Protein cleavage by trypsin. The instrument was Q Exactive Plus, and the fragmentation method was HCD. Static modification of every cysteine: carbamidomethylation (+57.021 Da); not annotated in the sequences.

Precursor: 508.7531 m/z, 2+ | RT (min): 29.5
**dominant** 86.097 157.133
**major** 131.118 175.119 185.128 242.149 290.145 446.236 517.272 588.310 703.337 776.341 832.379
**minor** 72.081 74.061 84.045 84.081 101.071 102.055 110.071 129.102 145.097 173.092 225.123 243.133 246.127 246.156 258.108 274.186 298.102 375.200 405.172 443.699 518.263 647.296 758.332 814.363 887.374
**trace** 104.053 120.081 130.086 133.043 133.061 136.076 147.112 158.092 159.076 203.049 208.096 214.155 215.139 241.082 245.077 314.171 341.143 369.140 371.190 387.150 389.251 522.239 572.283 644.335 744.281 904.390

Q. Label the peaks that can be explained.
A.
- 175.12: y1
- 246.16: y2
- 375.20: y3
- 446.24: y4
- 517.27: y5
- 588.31: y6
- 703.34: y7
- 832.38: y8
- 185.13: b2
- 314.17: b3
- 158.09: y1-NH3
- 814.36: y8-H2O
- 157.13: a2
- 215.14: int. LE-CO
- 225.12: int. LE-H2O
- 243.13: int. LE
- 245.08: int. ED
- 258.11: int. DAA
- 387.15: int. EDAA
- 84.05: imm. E-H2O
- 86.10: imm. L/I
- 102.06: imm. E

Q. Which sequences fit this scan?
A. ALEDAAAEAR
Conf.: 0.99

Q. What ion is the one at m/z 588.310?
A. The ion y6 accounts for m/z 588.310: the last 6 residues (AAAEAR), charge 1+.